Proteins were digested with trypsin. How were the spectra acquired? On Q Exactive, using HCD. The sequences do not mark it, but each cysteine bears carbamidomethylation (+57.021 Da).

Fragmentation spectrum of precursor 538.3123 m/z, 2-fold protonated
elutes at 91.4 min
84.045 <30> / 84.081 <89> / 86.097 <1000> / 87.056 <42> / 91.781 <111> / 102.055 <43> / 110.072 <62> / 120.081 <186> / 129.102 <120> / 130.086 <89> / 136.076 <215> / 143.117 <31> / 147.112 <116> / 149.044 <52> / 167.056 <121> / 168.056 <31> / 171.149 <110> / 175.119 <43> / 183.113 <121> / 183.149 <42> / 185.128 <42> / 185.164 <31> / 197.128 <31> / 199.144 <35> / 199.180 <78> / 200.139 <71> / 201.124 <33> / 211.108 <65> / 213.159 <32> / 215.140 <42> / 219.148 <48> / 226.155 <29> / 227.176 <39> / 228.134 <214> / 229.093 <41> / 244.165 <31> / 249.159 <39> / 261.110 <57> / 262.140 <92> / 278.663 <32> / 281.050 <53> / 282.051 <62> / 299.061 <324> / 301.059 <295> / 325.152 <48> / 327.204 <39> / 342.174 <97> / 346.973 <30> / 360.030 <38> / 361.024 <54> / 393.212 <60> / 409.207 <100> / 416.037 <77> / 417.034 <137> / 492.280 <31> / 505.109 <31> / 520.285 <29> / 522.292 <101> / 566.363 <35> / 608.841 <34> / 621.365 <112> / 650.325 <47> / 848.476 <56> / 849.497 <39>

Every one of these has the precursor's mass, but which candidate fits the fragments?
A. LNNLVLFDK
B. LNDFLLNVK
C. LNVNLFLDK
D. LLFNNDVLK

Final answer: A, LNNLVLFDK. The b and y ions that match come to 8 for A, 3 for B, 6 for C and 2 for D.

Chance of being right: 99%
Peak assignments: [(84.081, "K-NH3 immonium"), (86.097, "L/I immonium"), (87.056, "N immonium"), (120.081, "F immonium"), (129.102, "y1-H2O+"), (130.086, "y1-NH3+"), (147.112, "y1+"), (185.164, "internal-LV-CO"), (200.139, "a2+"), (211.108, "b2-NH3+"), (213.159, "internal-LV"), (228.134, "b2+"), (229.093, "internal-NN"), (262.140, "y2+"), (325.152, "b3-NH3+"), (327.204, "internal-NLV"), (342.174, "b3+"), (409.207, "y3+"), (522.292, "y4+"), (621.365, "y5+"), (848.476, "y7+")]